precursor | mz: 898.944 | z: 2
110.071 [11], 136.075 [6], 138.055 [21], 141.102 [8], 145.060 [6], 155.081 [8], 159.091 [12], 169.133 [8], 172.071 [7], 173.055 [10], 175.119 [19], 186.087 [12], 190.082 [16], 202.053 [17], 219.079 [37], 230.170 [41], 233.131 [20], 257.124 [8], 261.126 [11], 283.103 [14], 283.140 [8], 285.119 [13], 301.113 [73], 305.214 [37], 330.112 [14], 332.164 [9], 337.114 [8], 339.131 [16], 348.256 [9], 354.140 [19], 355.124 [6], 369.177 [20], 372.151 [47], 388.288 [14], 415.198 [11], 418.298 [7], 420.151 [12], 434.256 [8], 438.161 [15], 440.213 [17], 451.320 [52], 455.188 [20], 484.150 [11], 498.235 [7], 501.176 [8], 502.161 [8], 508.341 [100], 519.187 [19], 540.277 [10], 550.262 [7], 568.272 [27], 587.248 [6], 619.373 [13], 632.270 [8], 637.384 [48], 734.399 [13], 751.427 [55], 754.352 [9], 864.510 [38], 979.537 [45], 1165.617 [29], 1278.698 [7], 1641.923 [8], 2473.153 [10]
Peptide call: DGQAM[Oxidation]LWDLNEGK[TMTpro]
Confidence: high
Alternatives: none
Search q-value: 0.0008; Protein: Small ribosomal subunit protein RACK1 (Rack1, P68040); Protein positions: 213-225; Species: Mus musculus; Observed mass: 1795.873 Da; Stretches of unproven order: D1-G2
Fragment matches: 451.320: y1 +K[TMTpro]; 508.341: y2 +G; 637.384: y3 +E; 751.427: y4 +N; 864.510: y5 +L; 979.537: y6 +D; 1165.617: y7 +W; 1278.698: y8 +L; 173.055: b2 +DG; 301.113: b3 +Q; 372.151: b4 +A; 519.187: b5 +M[Oxidation]; 632.270: b6 +L; 619.373: y3-H2O; 734.399: y4-NH3; 283.103: b3-H2O; 354.140: b4-H2O; 355.124: b4-NH3; 455.188: b5-CH4SO; 501.176: b5-H2O; 502.161: b5-NH3; 568.272: b6-CH4SO; 754.352: b7-CH4SO; 145.060: a2; 186.087: GQ internal; 219.079: AM[Oxidation] internal; 233.131: M[Oxidation]L-CO internal; 257.124: GQA internal; 261.126: M[Oxidation]L internal; 332.164: AM[Oxidation]L internal; 415.198: LWD internal; 159.091: immonium W; 305.214: tag ion

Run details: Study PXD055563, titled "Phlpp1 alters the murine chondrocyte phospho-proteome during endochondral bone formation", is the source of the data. Organism(s): Mus musculus. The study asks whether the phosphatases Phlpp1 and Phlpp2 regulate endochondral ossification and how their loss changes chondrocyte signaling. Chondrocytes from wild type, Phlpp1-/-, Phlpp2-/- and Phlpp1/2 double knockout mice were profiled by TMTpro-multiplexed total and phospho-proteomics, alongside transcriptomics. Sample conditions: material: chondrocytes; extract: total protein (unenriched); fraction: 04. Enzymatic digestion was performed using trypsin. Run on Orbitrap Fusion Lumos.